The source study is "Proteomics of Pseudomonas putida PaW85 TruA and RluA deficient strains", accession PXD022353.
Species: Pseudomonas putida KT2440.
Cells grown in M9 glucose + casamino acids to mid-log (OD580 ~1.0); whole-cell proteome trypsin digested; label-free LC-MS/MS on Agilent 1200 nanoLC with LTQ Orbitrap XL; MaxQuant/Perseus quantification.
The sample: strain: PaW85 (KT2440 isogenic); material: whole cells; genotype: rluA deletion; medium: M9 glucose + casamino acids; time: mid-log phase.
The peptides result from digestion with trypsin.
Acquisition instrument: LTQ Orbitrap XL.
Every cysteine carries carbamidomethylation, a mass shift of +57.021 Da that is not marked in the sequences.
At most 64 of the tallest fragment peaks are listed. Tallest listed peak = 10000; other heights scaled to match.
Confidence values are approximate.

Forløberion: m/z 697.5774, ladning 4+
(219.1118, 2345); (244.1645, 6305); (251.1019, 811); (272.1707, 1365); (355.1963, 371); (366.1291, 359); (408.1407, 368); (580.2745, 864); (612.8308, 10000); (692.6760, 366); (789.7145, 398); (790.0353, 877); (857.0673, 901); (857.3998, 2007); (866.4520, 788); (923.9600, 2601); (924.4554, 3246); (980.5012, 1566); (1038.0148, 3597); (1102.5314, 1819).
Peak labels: [(244.1645, "y2"), (866.4520, "y14^2+"), (923.9600, "y15^2+"), (980.5012, "y16^2+"), (1038.0148, "y17^2+"), (1102.5314, "y18^2+"), (789.7145, "y19^3+"), (857.0673, "y21^3+"), (219.1118, "b2"), (355.1963, "y3-H2O"), (366.1291, "SDY internal"), (408.1407, "DYE internal"), (857.3998, "y21^3+ M+1"), (924.4554, "y15^2+ M+1")]
Sequence: AFSDYEDLDDNYQKRPSAWIEPK - 90%
PTMs: none | Monoisotopic mass: 2786.2824 Da | Precursor error: -0.7 ppm | Explained intensity: 65% | Bonds covered: 8 of 22 | Organism: Pseudomonas putida | Observed mass: 2786.280 Da | Residues the ladder does not order: A1-F2, S3-D4, D10-E21, P22-K23